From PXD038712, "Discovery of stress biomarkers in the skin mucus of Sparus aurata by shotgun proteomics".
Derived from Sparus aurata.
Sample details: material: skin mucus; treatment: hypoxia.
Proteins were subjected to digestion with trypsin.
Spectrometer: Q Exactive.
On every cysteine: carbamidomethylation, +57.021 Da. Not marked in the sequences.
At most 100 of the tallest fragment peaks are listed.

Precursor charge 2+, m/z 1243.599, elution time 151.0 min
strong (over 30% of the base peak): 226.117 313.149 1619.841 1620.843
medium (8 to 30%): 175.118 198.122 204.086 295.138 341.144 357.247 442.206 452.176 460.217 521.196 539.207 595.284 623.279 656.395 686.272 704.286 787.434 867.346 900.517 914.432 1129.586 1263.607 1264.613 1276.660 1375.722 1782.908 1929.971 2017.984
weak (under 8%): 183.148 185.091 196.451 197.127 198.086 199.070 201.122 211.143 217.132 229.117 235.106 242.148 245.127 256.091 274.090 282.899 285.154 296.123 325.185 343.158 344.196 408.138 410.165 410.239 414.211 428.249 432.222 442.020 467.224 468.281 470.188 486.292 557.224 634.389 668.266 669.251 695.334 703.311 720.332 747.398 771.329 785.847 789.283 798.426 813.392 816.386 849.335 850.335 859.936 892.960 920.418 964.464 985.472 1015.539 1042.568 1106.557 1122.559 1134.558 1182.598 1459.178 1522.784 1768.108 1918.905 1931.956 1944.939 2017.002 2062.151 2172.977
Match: EDPQSFYPFVFNDIMGLEPIK, probability 0.99
Share of listed intensity explained: 57%; Bond coverage: 14 of 20; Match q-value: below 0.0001; Protein: Interferon-induced protein 44-like (LOC115574114, A0A671TXC7); Organism: Sparus aurata; Measured neutral mass: 2485.183 Da; Stretches of unproven order: E1-Q4, G16-L17, P19-K21
Matched peaks: {"y14 iso1": 1620.84, "y14": 1619.84, "internal PQS": 313.15, "y15": 1782.91, "b7": 867.35, "b6-H2O": 686.27, "y11": 1276.66, "y3": 357.25, "internal PQS-H2O": 295.14, "y6": 656.40, "y12": 1375.72, "b6": 704.29, "internal PQSF": 460.22, "y7": 787.43, "b4-H2O": 452.18, "y10": 1129.59, "y8": 900.52, "y16": 1929.97, "internal PQSFY": 623.28, "internal DPQ": 341.14, "b5-H2O": 539.21, "internal PQSFYP": 720.33, "y13": 1522.78, "internal PFV": 344.20, "y17": 2017.00, "b4": 470.19, "y4-H2O": 468.28, "y4": 486.29, "b7-H2O iso1": 850.34, "b7-H2O": 849.34, "internal NDI": 343.16, "y9": 1015.54}